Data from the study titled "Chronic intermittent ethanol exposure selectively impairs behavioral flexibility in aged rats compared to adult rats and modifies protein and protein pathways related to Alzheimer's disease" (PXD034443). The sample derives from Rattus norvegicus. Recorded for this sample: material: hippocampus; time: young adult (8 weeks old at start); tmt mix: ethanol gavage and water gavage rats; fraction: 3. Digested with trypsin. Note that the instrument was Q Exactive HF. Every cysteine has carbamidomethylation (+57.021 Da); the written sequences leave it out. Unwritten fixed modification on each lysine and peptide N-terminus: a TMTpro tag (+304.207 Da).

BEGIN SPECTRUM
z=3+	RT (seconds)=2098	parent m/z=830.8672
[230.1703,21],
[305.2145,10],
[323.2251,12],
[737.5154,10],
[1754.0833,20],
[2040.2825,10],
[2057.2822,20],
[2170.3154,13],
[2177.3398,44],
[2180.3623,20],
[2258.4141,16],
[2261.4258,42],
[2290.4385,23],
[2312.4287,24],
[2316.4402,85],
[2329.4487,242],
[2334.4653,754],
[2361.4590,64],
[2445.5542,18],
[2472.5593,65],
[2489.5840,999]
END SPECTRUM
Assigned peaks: 1754.0833 y10 | 737.5154 b1 +K | 2040.2825 b10 | 305.2145 tag ion
Proposed sequence: KTSTSQKPLRK [tentative, 60%]
Observed mass: 2489.580 Da